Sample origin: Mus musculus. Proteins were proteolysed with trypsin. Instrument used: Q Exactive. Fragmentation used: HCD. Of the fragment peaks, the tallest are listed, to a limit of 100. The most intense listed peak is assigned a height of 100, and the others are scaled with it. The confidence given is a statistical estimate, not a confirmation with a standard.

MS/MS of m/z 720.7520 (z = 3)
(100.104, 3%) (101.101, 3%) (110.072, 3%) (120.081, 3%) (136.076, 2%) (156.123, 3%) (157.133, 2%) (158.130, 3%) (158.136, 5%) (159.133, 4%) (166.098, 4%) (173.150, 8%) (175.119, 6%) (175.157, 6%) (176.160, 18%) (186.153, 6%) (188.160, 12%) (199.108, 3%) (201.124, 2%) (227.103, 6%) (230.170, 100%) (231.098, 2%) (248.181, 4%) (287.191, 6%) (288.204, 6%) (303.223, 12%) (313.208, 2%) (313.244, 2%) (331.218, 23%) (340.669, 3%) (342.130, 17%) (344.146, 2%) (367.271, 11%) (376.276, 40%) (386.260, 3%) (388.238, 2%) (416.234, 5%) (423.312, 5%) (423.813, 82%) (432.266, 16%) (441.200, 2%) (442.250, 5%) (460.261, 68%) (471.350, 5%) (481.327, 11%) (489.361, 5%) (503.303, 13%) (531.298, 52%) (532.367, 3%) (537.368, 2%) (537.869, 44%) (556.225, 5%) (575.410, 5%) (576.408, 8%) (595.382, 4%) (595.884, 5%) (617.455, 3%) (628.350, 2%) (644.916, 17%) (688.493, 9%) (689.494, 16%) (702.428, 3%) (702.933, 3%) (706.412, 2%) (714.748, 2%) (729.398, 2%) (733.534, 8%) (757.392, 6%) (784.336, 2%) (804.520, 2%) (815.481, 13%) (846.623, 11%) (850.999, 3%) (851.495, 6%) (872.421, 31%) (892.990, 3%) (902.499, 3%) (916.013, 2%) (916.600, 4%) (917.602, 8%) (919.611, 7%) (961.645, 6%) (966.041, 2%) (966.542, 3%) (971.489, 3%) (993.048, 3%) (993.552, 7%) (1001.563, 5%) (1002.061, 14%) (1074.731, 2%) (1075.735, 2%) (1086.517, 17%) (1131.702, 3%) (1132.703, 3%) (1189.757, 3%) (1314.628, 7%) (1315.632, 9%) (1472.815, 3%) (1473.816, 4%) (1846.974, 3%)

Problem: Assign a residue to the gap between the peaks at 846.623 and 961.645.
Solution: That is a gap of 115.022, so it matches aspartate (D) (residue mass 115.027).

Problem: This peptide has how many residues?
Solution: Residues: 13.

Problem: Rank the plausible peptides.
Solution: [+229.1629]-TEAPEDVDLDLK[+229.1629]K[+229.1629] (confidence 99%)

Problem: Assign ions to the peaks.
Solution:
ion	m/z
internal-PE-CO	199.108
internal-PE	227.103
tag ion	230.170
a1	303.223
b1	331.218
internal-PED	342.130
internal-EDV	344.146
y2++	367.271
y1	376.276
y3++	423.813
a2	432.266
internal-PEDV	441.200
b2-H2O	442.250
b2	460.261
internal-LK[+229.1629]	471.350
y4++	481.327
a3	503.303
b3	531.298
y5++	537.869
internal-PEDVD	556.225
y6++	595.382
y6++ 13C	595.884
b4	628.350
y7++	644.916
y8++	702.428
y8++ 13C	702.933
precursor-H2O+++	714.748
a5	729.398
y2	733.534
b5	757.392
y10++	815.481
y3	846.623
y11++	850.999
y11++ 13C	851.495
b6	872.421
b12++	892.990
y4	961.645
b7	971.489
y5	1074.731
y5 13C	1075.735
b8	1086.517
y6	1189.757
b10	1314.628
b10 13C	1315.632

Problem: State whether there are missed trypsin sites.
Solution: 1; cleavage was missed after K12.

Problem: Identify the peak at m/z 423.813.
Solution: m/z 423.813: y3++, the last 3 residues (LKK), charge 2+.